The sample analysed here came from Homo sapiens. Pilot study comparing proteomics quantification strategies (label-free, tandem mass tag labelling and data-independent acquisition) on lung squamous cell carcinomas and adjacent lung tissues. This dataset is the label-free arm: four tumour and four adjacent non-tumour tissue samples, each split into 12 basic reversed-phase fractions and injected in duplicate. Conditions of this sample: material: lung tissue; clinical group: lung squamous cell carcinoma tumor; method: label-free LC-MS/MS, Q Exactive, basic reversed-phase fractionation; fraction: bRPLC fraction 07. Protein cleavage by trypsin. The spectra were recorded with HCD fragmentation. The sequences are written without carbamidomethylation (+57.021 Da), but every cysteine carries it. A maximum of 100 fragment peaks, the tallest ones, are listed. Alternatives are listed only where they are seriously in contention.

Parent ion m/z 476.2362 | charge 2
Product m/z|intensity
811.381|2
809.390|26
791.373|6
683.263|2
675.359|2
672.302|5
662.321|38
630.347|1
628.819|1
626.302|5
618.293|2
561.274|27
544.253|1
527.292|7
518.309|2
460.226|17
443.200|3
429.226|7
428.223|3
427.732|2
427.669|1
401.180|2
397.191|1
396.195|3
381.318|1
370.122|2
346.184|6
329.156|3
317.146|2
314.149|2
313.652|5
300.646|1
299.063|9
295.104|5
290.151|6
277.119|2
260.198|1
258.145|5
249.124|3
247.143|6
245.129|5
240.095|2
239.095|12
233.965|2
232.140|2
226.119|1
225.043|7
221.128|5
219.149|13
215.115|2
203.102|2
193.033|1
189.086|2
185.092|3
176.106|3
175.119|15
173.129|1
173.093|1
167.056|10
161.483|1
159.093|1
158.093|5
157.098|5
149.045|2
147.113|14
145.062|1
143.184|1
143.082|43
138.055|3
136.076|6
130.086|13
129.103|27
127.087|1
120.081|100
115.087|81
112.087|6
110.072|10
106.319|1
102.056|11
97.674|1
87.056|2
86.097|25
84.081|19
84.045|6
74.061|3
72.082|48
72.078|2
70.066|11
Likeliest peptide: (carb)-VFTTNNGR
Reliability: 99%
Mods: carbamylation on the N-terminus; Molecular formula: C39H62N14O14; Calculated mass: 950.4570 Da; Precursor mass error: +0.9 ppm; Explained intensity: 60%; Bond coverage: 7 of 7; Protein: Histone deacetylase complex subunit SAP18 (SAP18, O00422); Protein positions: 32-39; Observed mass: 950.458 Da; Order not fixed by the main ion series: none
Peaks accounted for: {"72.082": "immonium V", "74.061": "immonium T", "87.056": "immonium N", "112.087": "immonium R-NH3", "115.087": "a1", "120.081": "immonium F", "143.082": "b1", "158.093": "y1-NH3", "175.119": "y1", "185.092": "internal TT-H2O", "203.102": "internal TT", "215.115": "y2-NH3", "221.128": "internal FT-CO", "232.140": "y2", "249.124": "internal FT", "290.151": "b2", "317.146": "internal TTN", "329.156": "y3-NH3", "346.184": "y3", "396.195": "y7-H2O²⁺", "443.200": "y4-NH3", "460.226": "y4", "544.253": "y5-NH3", "561.274": "y5", "662.321": "y6", "791.373": "y7-H2O", "809.390": "y7"}